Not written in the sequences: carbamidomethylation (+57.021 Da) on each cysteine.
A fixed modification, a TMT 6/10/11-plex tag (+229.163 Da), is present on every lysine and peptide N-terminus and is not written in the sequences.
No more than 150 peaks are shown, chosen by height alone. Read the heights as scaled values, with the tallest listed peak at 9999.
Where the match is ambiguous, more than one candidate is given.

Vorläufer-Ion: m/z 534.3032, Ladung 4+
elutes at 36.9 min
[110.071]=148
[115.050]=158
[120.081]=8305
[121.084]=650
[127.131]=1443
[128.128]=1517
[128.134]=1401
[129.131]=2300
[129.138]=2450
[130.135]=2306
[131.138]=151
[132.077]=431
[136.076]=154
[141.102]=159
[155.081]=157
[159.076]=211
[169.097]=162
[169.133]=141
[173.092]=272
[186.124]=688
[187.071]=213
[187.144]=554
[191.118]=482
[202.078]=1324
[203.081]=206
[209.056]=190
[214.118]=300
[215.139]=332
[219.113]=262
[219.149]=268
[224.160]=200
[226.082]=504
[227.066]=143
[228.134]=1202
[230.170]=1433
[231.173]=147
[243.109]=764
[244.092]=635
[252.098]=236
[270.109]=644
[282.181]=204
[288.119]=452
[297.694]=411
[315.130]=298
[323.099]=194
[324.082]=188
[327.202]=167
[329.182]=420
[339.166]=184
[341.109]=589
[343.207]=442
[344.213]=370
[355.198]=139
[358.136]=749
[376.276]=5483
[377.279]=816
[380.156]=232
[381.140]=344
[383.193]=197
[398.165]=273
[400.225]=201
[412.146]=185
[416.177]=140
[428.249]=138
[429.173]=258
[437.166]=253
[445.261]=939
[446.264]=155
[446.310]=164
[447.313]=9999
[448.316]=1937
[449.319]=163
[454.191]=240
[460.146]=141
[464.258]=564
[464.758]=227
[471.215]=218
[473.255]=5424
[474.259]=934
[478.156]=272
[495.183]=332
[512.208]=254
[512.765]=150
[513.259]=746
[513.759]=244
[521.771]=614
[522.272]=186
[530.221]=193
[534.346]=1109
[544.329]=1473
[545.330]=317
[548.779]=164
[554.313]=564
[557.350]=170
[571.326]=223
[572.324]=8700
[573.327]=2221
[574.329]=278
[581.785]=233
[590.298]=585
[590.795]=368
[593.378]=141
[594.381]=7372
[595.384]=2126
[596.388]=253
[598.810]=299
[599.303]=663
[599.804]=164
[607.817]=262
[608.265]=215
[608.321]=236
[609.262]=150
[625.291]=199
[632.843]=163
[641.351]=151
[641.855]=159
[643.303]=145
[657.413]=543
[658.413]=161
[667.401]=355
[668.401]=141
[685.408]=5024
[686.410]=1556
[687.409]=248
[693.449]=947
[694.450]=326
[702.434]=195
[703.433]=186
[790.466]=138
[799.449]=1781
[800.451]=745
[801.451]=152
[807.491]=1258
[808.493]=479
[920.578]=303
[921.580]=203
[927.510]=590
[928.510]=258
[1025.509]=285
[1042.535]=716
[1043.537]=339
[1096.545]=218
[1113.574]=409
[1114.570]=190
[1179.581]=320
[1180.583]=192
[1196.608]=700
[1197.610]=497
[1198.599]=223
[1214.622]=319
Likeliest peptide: GGEVLNQDATINVFAK
Confidence: 99%
Close rivals: n/a
Molecular formula: C89[13C]8H158N22[15N]2O29
Calculated mass: 2133.1836 Da
Explained intensity: 84%
Observed mass: 2133.184 Da
Order taken from the database: G1-E3
Peak identities: imm(F) = 120.081, imm(F) 13C = 121.084, reporter ion = 127.131, reporter ion = 128.128, reporter ion = 128.134, reporter ion = 129.131, reporter ion = 129.138, reporter ion = 130.135, reporter ion = 131.138, internal AT-H2O = 155.081, internal GE-CO = 159.076, internal AT = 173.092, internal NV-CO = 186.124, internal GE = 187.071, internal TI-CO = 187.144, internal FA-CO = 191.118, internal NV = 214.118, internal TI = 215.139, internal FA = 219.113, y2^2+ = 224.160, internal LN = 228.134, whole tag = 230.170, whole tag 13C = 231.173, internal NQ = 243.109, internal QD = 244.092, internal DAT-H2O = 270.109, internal DAT = 288.119, y3^2+ = 297.694, internal QDA = 315.130, internal VLN = 327.202, internal TIN = 329.182, internal NQD = 358.136, y1 = 376.276, y1 13C = 377.279, internal QDAT = 416.177, internal TINV = 428.249, internal NQDA = 429.173, a3 = 445.261, a3 13C = 446.264, y2 = 447.313, y2 13C = 448.316, y2 13C2 = 449.319, b3 = 473.255, b3 13C = 474.259, a4 = 544.329, a4 13C = 545.330, b4-H2O = 554.313, b4 = 572.324, b4 13C = 573.327, b4 13C2 = 574.329, y3 = 594.381, y3 13C = 595.384, y3 13C2 = 596.388, a5 = 657.413, a5 13C = 658.413, b5-H2O = 667.401, b5-H2O 13C = 668.401, b5 = 685.408, b5 13C = 686.410, b5 13C2 = 687.409, y4 = 693.449, y4 13C = 694.450, y5-NH3 = 790.466, b6 = 799.449, b6 13C = 800.451, b6 13C2 = 801.451, y5 = 807.491, y5 13C = 808.493, y6 = 920.578, y6 13C = 921.580, b7 = 927.510, b7 13C = 928.510, b8-NH3 = 1025.509, b8 = 1042.535, b8 13C = 1043.537, b9-NH3 = 1096.545, b9 = 1113.574, b9 13C = 1114.570, b10-H2O = 1196.608, b10-H2O 13C = 1197.610, b10 = 1214.622

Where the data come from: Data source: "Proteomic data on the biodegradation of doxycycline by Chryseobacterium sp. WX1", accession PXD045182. Organism(s): Chryseobacterium sp. P567. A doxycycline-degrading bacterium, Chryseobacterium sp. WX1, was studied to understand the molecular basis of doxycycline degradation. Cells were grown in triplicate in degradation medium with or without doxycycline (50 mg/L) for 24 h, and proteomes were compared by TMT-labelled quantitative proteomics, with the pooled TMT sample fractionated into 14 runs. Sample conditions: strain: WX1; material: cells; time: 24 h; medium: doxycycline degradation medium. Protease for the digest: trypsin. Acquired on Orbitrap Exploris 480 with HCD.